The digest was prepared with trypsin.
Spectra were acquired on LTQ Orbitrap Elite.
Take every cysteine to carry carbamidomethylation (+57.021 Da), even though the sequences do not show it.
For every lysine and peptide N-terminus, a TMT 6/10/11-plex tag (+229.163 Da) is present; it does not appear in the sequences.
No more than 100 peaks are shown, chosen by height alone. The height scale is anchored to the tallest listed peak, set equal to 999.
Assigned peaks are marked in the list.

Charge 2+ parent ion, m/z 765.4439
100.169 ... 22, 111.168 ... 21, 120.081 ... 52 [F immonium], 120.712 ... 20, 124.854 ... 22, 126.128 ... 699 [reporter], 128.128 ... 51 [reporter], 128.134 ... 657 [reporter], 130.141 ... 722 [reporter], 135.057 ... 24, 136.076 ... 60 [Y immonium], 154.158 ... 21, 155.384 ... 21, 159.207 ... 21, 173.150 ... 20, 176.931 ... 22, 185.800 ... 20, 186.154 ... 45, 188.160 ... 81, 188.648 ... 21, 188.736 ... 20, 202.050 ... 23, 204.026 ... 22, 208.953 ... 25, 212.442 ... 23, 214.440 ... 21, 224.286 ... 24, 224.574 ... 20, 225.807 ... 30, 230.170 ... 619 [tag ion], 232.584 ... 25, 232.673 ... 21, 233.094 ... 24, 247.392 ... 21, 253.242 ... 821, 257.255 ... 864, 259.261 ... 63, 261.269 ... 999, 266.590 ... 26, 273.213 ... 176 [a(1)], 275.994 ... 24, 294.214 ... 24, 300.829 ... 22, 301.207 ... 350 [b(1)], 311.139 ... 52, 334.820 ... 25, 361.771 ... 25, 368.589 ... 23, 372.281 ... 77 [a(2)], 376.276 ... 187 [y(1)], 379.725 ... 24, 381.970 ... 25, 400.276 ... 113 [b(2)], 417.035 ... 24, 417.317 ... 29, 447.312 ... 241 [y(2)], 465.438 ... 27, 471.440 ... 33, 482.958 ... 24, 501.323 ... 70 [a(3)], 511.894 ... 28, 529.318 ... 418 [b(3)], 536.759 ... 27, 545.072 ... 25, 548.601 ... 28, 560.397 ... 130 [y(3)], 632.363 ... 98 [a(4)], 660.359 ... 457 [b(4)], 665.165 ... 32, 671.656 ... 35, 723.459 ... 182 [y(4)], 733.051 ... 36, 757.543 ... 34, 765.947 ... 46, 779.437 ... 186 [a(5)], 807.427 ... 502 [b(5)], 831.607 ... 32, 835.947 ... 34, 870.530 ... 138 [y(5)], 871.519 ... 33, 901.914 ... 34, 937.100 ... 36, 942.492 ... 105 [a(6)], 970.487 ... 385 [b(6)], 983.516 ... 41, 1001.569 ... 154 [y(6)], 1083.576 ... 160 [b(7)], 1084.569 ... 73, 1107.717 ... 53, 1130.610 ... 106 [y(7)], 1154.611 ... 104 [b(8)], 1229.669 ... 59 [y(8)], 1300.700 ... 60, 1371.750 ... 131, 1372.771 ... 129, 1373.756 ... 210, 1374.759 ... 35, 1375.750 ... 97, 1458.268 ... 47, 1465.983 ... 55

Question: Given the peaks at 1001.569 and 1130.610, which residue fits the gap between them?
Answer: Observed difference: 129.041. Matching residue: glutamate (E). Residue mass: 129.043.

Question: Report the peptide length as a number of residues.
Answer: It has 9 residues.

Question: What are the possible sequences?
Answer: AVEMFYLAK
Estimated probability: 99%
Other contenders: none found

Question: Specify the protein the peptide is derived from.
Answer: thiopurine S-methyltransferase (MGAL_10B003875, A0A8B6H849), residues 47 to 55 (shared; other genes: 2).